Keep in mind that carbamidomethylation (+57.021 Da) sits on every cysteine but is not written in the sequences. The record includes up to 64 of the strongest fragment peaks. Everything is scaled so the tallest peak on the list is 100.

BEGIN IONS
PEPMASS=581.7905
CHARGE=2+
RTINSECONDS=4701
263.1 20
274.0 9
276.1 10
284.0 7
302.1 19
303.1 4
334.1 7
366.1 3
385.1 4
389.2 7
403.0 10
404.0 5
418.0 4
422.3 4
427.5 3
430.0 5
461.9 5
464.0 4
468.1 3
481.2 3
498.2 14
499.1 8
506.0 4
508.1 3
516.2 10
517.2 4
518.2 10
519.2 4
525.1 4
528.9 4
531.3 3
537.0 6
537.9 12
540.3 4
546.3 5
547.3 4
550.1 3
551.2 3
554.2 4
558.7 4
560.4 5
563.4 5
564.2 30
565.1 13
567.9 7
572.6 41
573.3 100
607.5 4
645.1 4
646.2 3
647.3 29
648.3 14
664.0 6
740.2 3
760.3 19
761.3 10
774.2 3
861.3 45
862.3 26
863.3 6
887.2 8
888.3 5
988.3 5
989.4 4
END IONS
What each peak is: {"y2 +TR": 276.1, "y3 +I": 389.2, "y4 +Q[+0.9840]": 518.2, "y5 +E": 647.3, "y6 +I": 760.3, "y7 +T": 861.3, "b2 +DW": 302.1, "b3 +T": 403.0, "b4 +I": 516.2, "b6 +EQ[+0.9840]": 774.2, "b7 +I": 887.2, "b8 +T": 988.3, "b2-H2O": 284.0, "b3-H2O": 385.1, "b4-H2O": 498.2, "a2": 274.0, "precursor-H2O++": 572.6, "b4 M+1": 517.2, "y4 M+1": 519.2, "y5 M+1": 648.3, "y6 M+1": 761.3, "y7 M+1": 862.3, "b7 M+1": 888.3, "b8 M+1": 989.4}
Peptide call: DWTIEQ[+0.9840]ITR
Assignment confidence: 98%
Modified residues: deamidation on Q6 | Theoretical neutral mass: 1161.5666 Da | Precursor mass error: -0.1 ppm | Backbone bonds with an ion: 7 of 8 | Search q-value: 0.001 | Species: Escherichia coli | Precursor neutral mass: 1161.566 Da | Stretches of unproven order: D1-W2

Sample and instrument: Taxonomy: Escherichia coli. Experimental condition: method: C18 nanoLC, Orbitrap Fusion Lumos, positive mode, DDA CID. Proteins were subjected to digestion with trypsin. Fragmentation: CID. Fragments were measured at unit resolution, so match them within 0.5 m/z.